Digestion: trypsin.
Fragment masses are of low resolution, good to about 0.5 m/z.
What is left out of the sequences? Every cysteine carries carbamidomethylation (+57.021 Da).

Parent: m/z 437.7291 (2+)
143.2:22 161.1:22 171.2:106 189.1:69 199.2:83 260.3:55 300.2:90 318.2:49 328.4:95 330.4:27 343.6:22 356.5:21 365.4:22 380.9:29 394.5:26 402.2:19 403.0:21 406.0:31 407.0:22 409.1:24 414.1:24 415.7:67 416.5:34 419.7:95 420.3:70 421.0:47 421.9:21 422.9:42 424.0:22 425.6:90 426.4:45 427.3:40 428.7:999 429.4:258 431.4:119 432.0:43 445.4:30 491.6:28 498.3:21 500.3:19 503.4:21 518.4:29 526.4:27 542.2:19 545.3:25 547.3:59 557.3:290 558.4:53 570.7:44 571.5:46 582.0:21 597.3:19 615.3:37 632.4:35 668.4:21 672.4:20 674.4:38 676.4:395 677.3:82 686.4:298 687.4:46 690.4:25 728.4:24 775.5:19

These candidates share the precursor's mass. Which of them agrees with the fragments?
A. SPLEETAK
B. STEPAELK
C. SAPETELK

Option: B; peptide: STEPAELK. Per candidate, the matched b and y ions number 4 for A, 10 for B and 4 for C.

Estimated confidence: 99%
Peaks accounted for: {"precursor-H2O 2+": 428.7, "y6": 686.4, "y5": 557.3, "b2-H2O": 171.2, "b3-H2O": 300.2, "b2": 189.1, "y2": 260.3, "y5 iso1": 558.4, "b3": 318.2, "y6 iso1": 687.4, "b6": 615.3, "b7": 728.4, "a2": 161.1, "y6-H2O": 668.4, "b6-H2O": 597.3}